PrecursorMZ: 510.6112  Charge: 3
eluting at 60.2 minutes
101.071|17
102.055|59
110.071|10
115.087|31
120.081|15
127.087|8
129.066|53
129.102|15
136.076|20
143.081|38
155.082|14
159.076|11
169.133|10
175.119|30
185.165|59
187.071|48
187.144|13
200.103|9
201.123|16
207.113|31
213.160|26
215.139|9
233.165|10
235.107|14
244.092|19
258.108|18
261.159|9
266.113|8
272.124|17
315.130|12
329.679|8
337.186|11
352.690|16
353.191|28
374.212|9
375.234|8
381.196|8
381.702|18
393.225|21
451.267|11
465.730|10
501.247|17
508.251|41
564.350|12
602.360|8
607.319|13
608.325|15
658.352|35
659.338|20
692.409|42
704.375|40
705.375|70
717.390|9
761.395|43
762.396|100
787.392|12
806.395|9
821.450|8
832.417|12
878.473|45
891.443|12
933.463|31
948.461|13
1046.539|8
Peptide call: IVAAEITDN(+0.98)GEIKR [90%]
PTMs: deamidation on N9 | Formula: C65H112N18O24 | Calculated monoisotopic mass: 1528.8097 Da | Precursor error: +1.4 ppm | Bond coverage: 7 of 13 | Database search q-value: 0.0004
Interpreted peaks:
m/z 102.055: Imm-E
m/z 175.119: y1
m/z 185.165: a2
m/z 213.160: b2
m/z 602.360: y5
m/z 659.338: y12 2+
m/z 717.390: y6
m/z 832.417: y7
m/z 933.463: y8
m/z 1046.539: y9

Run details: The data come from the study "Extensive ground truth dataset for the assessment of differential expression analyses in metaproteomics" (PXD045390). The digestion used trypsin. Setup: Orbitrap Exploris 480, HCD.